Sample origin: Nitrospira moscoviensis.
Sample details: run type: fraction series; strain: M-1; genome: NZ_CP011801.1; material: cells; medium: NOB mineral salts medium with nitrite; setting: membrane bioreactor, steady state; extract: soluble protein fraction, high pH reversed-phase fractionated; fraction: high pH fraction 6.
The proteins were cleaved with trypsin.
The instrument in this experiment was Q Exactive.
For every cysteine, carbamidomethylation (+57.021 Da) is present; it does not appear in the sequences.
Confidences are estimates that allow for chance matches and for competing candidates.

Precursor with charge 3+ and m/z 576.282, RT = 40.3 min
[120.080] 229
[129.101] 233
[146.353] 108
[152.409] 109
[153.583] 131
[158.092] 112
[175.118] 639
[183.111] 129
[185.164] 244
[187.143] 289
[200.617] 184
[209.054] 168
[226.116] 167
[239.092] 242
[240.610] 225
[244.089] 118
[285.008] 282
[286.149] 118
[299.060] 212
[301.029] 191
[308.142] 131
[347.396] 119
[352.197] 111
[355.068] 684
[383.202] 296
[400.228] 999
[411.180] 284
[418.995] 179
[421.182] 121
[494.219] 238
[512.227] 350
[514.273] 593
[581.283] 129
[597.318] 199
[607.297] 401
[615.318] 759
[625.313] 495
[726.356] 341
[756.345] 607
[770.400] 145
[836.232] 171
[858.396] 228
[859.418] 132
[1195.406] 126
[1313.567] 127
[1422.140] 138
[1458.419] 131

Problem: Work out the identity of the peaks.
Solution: 175.118 -> y1, 400.228 -> y3, 200.617 -> y3++, 514.273 -> y4, 615.318 -> y5, 858.396 -> y7, 411.180 -> b3, 512.227 -> b4, 625.313 -> b5, 756.345 -> b6, 607.297 -> b10++, 158.092 -> y1-NH3, 286.149 -> y2-NH3, 383.202 -> y3-NH3, 597.318 -> y5-H2O, 726.356 -> y6-NH3, 494.219 -> b4-H2O, 226.116 -> int. PQ, 244.089 -> int. DQ, 352.197 -> int. LHT

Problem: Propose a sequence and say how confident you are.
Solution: CLHTIMLDQTNPQR, probability 99%

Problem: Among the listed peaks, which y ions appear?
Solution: y1, y3, y4, y5 and y7.

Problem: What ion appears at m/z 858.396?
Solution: Identity of m/z 858.396: y7 - the last 7 residues (DQTNPQR), charge 1+.

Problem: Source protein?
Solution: Exo-alpha-sialidase (NITMOv2_0447, A0A0K2G7E8), residues 182 to 195.